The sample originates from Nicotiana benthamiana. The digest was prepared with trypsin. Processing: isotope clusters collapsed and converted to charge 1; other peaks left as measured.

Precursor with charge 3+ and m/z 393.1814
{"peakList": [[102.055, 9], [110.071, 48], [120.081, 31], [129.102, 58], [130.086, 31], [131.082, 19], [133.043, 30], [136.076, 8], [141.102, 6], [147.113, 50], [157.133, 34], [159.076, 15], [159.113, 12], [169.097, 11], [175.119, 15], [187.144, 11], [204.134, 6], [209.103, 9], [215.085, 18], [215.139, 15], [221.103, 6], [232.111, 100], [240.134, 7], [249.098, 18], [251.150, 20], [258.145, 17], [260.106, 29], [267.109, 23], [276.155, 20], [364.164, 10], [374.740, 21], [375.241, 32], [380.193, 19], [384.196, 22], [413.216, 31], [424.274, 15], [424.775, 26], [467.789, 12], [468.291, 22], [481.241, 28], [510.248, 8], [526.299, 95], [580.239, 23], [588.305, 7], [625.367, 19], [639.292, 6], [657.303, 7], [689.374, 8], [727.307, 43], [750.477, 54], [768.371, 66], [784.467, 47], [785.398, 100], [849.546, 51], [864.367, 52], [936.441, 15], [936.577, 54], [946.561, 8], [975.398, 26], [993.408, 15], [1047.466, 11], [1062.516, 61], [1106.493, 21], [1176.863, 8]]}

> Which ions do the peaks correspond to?
147.113 y1 +K
204.134 y2 +G
364.164 y3 +C(cam)
580.239 y5 +SE
727.307 y6 +F
864.367 y7 +H
993.408 y8 +E
1106.493 y9 +L
129.102 y1-H2O
130.086 y1-NH3
975.398 y8-H2O
157.133 a2
380.193 internal LEH
102.055 Imm-E
110.071 Imm-H
120.081 Imm-F
133.043 Imm-C(cam)

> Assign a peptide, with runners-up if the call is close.
#1 ALEHFSEC(cam)GK (99%)